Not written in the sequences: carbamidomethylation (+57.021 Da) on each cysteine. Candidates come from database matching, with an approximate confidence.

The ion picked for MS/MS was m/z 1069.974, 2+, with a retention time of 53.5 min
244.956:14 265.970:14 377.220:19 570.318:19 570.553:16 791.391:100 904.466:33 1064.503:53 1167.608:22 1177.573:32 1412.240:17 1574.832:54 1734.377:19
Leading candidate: SVNNGDCSQLCLPTSETTR - 90%
Modifications: only the fixed ones
Formula: C83H139N27O35S2
Calculated monoisotopic mass: 2137.9368 Da
Explained intensity: 57%
Cleavages seen: 5 of 18
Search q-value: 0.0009
Protein: Prolow-density lipoprotein receptor-related protein 1 (LRP1, Q07954)
Stretches of unproven order: S1-Q9, P13-E16, T17-R19
Labelled peaks: y7 791.39 | y9 1064.50 | y8 904.47 | y10 1177.57 | y3 377.22

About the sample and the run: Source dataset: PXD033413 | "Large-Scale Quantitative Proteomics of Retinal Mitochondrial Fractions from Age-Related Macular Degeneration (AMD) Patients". Origin (species): Homo sapiens. Sample details: material: retinal pigment epithelium, organelle-enriched fraction; clinical group: early AMD (Minnesota Grading System stage 2). Protease used: trypsin. MS used: Orbitrap Fusion Lumos.